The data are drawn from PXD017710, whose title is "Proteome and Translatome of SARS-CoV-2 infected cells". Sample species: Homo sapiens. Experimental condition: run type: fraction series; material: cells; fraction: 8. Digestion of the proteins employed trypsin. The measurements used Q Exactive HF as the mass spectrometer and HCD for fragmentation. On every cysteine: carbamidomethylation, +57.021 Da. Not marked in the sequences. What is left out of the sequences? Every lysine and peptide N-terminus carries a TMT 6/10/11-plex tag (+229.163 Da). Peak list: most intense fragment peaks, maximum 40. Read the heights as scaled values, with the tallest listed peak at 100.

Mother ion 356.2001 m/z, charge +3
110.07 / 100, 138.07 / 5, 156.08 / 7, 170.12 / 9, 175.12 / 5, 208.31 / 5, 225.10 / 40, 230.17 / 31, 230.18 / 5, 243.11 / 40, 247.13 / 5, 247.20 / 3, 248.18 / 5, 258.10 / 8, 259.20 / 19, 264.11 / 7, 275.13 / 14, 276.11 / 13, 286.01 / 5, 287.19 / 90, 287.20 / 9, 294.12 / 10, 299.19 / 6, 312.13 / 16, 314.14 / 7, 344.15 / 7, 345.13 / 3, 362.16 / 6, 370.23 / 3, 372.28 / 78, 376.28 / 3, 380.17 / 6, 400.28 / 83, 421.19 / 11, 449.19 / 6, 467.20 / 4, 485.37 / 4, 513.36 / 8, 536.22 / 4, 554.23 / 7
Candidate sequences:
1. GLISSHHS, confident
Modified residues: only the fixed ones; Elemental formula: C43[13C]4H76N13[15N]O14; Monoisotopic mass: 1065.5770 Da; Matched intensity: 82%; Backbone bonds with an ion: 6 of 7; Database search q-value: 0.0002; Protein match: Exocyst complex component 6B (EXOC6B, Q9Y2D4); Protein's organism: Homo sapiens
Matched peaks: 243.11 (y2), 380.17 (y3), 467.20 (y4), 554.23 (y5), 287.19 (b1), 400.28 (b2), 513.36 (b3), 225.10 (y2-H2O), 362.16 (y3-H2O), 449.19 (y4-H2O), 536.22 (y5-H2O), 259.20 (a1), 372.28 (a2), 485.37 (a3), 247.13 (int(HH-CO)), 275.13 (int(HH)), 294.12 (int(SSH-H2O)), 312.13 (int(SSH)), 110.07 (imm H), 230.17 (tag ion)